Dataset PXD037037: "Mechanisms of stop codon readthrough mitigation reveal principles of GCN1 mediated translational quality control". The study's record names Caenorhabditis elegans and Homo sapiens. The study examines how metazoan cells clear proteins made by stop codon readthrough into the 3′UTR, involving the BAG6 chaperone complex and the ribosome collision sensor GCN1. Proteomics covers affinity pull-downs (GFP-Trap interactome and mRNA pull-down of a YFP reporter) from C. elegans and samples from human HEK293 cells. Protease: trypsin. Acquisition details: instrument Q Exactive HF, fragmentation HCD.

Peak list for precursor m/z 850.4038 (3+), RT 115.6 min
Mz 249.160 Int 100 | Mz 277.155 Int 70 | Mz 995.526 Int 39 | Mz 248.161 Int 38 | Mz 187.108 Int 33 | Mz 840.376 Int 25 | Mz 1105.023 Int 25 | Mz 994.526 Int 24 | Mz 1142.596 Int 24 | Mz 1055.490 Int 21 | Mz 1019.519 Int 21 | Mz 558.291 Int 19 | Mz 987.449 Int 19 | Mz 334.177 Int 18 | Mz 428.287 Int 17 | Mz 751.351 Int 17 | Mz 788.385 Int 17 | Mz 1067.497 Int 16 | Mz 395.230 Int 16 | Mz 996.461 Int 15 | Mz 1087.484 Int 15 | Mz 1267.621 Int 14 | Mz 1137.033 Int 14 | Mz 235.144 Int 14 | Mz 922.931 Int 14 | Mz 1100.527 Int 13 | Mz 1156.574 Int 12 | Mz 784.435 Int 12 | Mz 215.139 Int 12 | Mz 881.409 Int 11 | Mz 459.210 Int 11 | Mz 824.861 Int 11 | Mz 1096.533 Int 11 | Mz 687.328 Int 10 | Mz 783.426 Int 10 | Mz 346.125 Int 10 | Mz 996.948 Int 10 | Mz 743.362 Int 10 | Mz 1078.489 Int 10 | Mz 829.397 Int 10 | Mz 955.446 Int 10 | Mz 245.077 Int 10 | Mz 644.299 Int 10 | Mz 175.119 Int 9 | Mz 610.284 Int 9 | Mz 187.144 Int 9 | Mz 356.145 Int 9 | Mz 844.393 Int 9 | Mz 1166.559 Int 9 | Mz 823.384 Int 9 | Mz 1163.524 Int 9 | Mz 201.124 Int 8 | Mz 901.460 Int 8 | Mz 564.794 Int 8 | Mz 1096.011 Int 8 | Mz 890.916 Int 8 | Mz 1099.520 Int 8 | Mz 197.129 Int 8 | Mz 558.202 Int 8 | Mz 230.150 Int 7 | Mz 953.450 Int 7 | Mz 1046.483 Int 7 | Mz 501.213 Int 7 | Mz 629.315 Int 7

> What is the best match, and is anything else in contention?
LYVSGVREDHTEDM(ox)LTEYFTK - firm, 99%

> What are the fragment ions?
{"187.108": "internal-VS", "187.144": "internal-LT-CO", "197.129": "internal-LT-H2O", "215.139": "internal-LT", "230.150": "y2-H2O", "245.077": "internal-ED", "248.161": "y2", "249.160": "a2", "277.155": "b2", "346.125": "internal-TED", "395.230": "y3", "558.291": "y4", "629.315": "b11++", "687.328": "y5", "751.351": "b13++", "788.385": "y6", "824.861": "b14++", "844.393": "precursor-H2O+++", "881.409": "b15++", "901.460": "y7", "922.931": "b16-H2O++", "987.449": "b17-H2O++", "996.461": "b17++", "1019.519": "b9", "1055.490": "y18-CH4SO++", "1078.489": "y18-H2O++", "1087.484": "y18++", "1105.023": "y19-CH4SO++", "1137.033": "y19++", "1156.574": "b10", "1163.524": "y9"}

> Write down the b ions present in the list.
b2, b9, b10, b11, b13, b14, b15 and b17.

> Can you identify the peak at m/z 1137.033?
The peak at m/z 1137.033 belongs to y19++, i.e. the last 19 residues (VSGVREDHTEDMLTEYFTK), charge 2+.

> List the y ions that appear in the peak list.
y2, y3, y4, y5, y6, y7, y9, y18 and y19.